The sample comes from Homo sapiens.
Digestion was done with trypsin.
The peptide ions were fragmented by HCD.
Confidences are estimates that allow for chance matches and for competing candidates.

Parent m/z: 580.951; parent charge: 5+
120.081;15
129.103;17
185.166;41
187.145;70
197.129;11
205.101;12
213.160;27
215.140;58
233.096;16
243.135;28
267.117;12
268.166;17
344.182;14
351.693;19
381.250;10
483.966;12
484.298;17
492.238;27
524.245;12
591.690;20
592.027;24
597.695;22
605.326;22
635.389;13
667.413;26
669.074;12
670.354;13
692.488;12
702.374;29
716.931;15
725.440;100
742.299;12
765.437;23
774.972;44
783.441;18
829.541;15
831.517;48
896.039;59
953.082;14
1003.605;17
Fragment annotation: 120.081 imm. F, 129.103 y1-H2O, 185.166 a2, 187.145 internal LT-CO, 197.129 internal VP, 205.101 internal TM-CO, 213.160 b2, 215.140 internal LT, 233.096 internal TM, 243.135 internal LE, 268.166 internal PGL, 344.182 internal TLE, 381.250 internal PGLI, 483.966 y12+++, 484.298 y12+++ M+1, 597.695 y15+++, 635.389 y16+++, 669.074 y17+++, 716.931 y12-NH3++, 725.440 y12++, 765.437 b8-H2O, 774.972 y13++, 783.441 b8, 831.517 y14++, 896.039 y15++
Peptide call: VLTMAPGLITLEIVPFRVAAYNKKKK (90%)
Formula: C136H230N34O33S
Monoisotopic mass: 2899.7085 Da
Intensity explained: 73%
Backbone bonds with an ion: 8 of 25
From protein: Bifunctional 3'-phosphoadenosine 5'-phosphosulfate synthase 1 (PAPSS1, O43252)
Order not fixed by the main ion series: V1-L2, T3-L8, P15-K26